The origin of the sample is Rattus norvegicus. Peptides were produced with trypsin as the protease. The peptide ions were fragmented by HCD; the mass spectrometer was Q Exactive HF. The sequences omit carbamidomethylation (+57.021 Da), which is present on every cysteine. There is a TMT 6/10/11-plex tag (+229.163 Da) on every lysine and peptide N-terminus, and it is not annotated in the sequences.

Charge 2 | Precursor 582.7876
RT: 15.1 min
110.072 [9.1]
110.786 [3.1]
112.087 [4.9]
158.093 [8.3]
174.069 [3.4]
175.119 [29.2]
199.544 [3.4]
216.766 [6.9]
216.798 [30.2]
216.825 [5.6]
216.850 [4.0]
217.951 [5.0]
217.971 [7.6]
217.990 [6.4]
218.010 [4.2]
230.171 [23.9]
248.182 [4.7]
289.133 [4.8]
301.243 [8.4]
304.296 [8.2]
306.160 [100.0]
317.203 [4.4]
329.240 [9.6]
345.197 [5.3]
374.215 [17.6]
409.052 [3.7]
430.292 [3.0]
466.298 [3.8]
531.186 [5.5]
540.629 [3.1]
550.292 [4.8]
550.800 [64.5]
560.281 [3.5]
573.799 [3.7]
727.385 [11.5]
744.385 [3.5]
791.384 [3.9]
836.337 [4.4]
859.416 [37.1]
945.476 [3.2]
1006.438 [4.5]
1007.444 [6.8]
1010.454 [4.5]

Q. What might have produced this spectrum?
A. VHDYDMR, fairly high, 95%

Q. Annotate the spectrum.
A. 110.07: immonium H, 112.09: immonium R-NH3, 158.09: y1-NH3, 175.12: y1, 230.17: tag ion, 289.13: y2-NH3, 301.24: a1, 306.16: y2, 329.24: b1, 466.30: b2, 531.19: internal-HDYD, 744.39: b4, 836.34: y6, 859.42: b5

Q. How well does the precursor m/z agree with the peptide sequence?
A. m/z (calc) = 582.7871; error = +0.9 ppm.